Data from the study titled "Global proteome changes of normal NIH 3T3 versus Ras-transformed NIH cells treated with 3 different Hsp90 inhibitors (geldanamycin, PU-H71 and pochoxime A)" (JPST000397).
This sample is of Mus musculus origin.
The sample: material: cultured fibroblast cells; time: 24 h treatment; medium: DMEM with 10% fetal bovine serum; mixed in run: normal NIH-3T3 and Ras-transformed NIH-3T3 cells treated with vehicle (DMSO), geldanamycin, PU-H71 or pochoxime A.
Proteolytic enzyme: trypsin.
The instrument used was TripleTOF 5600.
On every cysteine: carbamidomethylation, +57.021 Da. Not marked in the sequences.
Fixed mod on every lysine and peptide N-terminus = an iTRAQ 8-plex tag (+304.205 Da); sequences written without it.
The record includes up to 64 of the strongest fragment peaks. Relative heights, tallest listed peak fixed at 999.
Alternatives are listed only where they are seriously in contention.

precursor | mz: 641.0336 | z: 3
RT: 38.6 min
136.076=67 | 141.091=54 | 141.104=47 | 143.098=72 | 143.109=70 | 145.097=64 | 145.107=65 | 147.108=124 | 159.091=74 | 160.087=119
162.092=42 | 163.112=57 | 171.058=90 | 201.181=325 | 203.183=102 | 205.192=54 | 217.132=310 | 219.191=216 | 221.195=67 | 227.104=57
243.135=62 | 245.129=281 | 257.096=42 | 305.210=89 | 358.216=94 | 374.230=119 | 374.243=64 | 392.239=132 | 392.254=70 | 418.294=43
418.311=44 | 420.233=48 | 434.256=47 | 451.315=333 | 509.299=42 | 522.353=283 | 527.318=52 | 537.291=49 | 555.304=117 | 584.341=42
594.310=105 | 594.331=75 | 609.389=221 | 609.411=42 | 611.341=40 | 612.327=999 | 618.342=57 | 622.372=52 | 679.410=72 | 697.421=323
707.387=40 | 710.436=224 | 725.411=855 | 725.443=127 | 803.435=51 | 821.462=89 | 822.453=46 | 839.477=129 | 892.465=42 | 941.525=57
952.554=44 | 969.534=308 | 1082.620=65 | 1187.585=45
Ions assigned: b3 612.327 | b4 725.411 | y1 451.315 | a4 697.421 | int. PF-28 217.132 | b6 969.534 | y2 522.353 | int. PF 245.129 | y4 710.436 | y3 609.389 | b1 392.239 | y5 839.477 | b2 555.304 | b3-18 594.310 | whole tag 305.210 | y5-18 821.462 | imm Y 136.076 | b7 1082.620 | a2 527.318 | b2-18 537.291 | b5 822.453 | y6 952.554 | a3 584.341
Proposed peptide: SYGIPFIETSAK
Conf.: high, 99%
Chemical formula: C75[13C]14H141N19[15N]2O25
Precursor mass error: -1.5 ppm
Cleavages seen: 11 of 11